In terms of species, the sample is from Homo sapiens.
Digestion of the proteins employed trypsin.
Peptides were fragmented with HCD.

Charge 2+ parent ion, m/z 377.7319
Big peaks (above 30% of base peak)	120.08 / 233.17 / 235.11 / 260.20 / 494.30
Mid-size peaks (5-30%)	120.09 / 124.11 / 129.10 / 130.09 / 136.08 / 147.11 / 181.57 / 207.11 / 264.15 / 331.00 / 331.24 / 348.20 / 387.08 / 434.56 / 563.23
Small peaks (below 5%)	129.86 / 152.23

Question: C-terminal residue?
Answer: The residue is lysine (K).

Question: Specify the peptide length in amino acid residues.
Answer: 6 residues long.

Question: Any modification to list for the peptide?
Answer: No.

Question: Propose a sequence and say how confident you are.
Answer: FIYALK 95%

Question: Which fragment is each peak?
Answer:
y1: 147.11
y2: 260.20
y3: 331.24
y4: 494.30
y1-H2O: 129.10
y1-NH3: 130.09
a2: 233.17
int YA-CO: 207.11
int YA: 235.11
imm. F: 120.08
imm. Y: 136.08